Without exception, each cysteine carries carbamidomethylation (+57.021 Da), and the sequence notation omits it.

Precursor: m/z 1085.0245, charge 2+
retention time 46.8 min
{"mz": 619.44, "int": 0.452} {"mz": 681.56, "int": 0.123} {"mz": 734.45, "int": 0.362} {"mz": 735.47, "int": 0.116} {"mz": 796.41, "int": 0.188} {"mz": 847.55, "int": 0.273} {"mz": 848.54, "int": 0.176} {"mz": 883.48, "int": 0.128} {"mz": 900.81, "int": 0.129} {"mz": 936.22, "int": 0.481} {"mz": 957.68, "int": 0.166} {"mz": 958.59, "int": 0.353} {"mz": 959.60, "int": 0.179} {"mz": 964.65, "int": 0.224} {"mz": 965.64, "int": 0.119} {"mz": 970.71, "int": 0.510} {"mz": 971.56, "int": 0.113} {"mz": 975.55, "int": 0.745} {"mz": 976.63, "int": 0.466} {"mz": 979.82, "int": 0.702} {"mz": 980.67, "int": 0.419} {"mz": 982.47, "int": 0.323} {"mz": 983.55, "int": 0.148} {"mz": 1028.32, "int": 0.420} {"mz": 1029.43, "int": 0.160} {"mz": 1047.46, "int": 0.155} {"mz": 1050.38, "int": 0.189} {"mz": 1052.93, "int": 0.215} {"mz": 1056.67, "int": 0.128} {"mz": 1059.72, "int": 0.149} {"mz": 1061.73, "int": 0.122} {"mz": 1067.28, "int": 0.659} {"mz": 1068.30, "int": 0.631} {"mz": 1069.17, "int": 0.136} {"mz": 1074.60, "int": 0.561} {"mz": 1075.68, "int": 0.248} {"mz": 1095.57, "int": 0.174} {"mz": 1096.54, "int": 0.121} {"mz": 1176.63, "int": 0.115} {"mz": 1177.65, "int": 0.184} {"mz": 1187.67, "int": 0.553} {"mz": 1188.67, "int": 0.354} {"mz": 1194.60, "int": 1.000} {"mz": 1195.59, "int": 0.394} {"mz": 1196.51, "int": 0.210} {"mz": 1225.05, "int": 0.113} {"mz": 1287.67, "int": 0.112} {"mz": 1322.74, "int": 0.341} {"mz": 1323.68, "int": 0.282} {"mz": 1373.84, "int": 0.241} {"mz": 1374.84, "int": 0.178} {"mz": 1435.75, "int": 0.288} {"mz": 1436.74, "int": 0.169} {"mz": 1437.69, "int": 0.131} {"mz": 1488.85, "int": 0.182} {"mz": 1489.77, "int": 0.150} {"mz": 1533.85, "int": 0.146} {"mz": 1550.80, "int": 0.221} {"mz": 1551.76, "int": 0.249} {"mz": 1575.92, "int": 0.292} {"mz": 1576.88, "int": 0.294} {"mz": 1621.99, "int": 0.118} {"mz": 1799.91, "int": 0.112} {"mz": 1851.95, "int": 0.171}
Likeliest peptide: NPSASHSDSVLVQIDATEGNK - 0.99
Theoretical neutral mass: 2168.0346 Da
Bond coverage: 16 of 20
What each peak is:
* 1194.60 = b12
* 975.55 = y9
* 979.82 = y19(2+)
* 1074.60 = y10
* 1187.67 = y11
* 936.22 = y18(2+)
* 976.63 = y9 iso1
* 619.44 = y6
* 1028.32 = y20(2+)
* 1195.59 = b12 iso1
* 734.45 = y7
* 1188.67 = y11 iso1
* 1322.74 = b13
* 982.47 = b10
* 1576.88 = y15 iso1
* 1575.92 = y15
* 1435.75 = b14
* 1323.68 = b13 iso1
* 847.55 = y8
* 1551.76 = b15 iso1
* 1075.68 = y10 iso1
* 1373.84 = y13
* 1550.80 = b15
* 796.41 = b8
* 1177.65 = b12-NH3
* 1488.85 = y14
* 1374.84 = y13 iso1
* 848.54 = y8 iso1
* 1095.57 = b11
* 1851.95 = b18
* 1436.74 = b14 iso1
* 1489.77 = y14 iso1
* 983.55 = b10 iso1
* 1533.85 = b15-NH3
* 900.81 = y17(2+)
* 883.48 = b9
* 1096.54 = b11 iso1
* 1621.99 = b16
* 735.47 = y7 iso1
* 1176.63 = b12-H2O
* 1799.91 = y17

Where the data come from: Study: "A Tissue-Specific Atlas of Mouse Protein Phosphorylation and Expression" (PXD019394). Organism: Mus musculus. The proteins were cleaved with trypsin. MS2 spectra: CID, acquired on LTQ Orbitrap. Fragment tolerance: 0.5 m/z.